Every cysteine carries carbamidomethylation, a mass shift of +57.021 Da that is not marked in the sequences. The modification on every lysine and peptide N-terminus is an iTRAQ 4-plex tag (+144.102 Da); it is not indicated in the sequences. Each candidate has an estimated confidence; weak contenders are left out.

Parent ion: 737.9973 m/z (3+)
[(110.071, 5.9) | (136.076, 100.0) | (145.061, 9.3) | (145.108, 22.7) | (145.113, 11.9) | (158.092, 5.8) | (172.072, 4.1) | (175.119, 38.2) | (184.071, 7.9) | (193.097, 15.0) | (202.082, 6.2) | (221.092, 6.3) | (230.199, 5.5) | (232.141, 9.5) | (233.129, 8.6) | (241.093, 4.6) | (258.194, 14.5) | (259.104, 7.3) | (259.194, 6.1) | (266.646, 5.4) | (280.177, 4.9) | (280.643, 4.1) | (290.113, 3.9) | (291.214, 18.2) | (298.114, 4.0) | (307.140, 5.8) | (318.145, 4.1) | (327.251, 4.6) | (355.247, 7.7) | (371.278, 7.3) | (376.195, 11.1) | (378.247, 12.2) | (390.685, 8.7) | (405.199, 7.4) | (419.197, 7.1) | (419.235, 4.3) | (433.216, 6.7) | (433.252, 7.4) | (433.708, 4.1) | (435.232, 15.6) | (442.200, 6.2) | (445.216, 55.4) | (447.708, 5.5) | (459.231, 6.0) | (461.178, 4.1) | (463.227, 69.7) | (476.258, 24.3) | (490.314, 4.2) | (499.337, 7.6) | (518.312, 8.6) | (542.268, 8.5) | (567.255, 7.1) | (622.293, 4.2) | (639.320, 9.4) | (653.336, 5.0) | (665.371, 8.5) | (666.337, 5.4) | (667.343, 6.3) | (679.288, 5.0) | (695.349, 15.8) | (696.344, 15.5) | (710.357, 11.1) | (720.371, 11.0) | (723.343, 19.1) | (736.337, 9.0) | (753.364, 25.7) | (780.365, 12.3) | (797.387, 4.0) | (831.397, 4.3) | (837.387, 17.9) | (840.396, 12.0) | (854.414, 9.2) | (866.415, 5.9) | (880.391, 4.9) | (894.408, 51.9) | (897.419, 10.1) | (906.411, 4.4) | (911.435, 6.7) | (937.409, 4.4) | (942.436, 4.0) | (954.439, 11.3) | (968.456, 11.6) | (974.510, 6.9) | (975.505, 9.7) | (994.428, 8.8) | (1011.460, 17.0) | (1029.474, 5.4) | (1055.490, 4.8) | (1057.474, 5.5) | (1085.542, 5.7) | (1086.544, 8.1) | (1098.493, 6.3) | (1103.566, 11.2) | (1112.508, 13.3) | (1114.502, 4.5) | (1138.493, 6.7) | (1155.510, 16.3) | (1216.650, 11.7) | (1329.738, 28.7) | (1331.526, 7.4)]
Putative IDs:
  SSGSPYGGGYGSGGGSGGYGSR[Deamidated]R | probable, 90%
Modifications: citrullination on R22
Mass error: +0.1 ppm
Matched intensity: 63%
Cleavages seen: 19 of 22
Peak annotations: immonium Y = 136.076 | internal-SG = 145.061 | intact tag = 145.108 | y1-NH3 = 158.092 | internal-GGG = 172.072 | y1 = 175.119 | internal-GSG-H2O = 184.071 | internal-YG-CO = 193.097 | internal-GSG = 202.082 | internal-YG = 221.092 | b1 = 232.141 | internal-GSGG = 259.104 | internal-PYG = 318.145 | b3 = 376.195 | y3 = 419.235 | a4 = 435.232 | b4-H2O = 445.216 | y4-NH3 = 459.231 | b4 = 463.227 | y4 = 476.258 | b5-H2O = 542.268 | y5-NH3 = 622.293 | y5 = 639.320 | a6 = 695.349 | y6 = 696.344 | b6 = 723.343 | y7-NH3 = 736.337 | y7 = 753.364 | b7 = 780.365 | b8 = 837.387 | y8 = 840.396 | a9 = 866.415 | y9-NH3 = 880.391 | b9 = 894.408 | y9 = 897.419 | y10-NH3 = 937.409 | y10 = 954.439 | y11-NH3 = 994.428 | y11 = 1011.460 | a10 = 1029.474 | b10 = 1057.474 | y12 = 1098.493 | b11 = 1114.502 | y13-NH3 = 1138.493 | y13 = 1155.510

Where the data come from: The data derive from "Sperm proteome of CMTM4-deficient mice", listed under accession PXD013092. Species sampled: Mus musculus. Sample details: material: sperm; itraq mix: Cmtm4 knockout and wild type. The proteins had been digested by trypsin. Spectra from Q Exactive.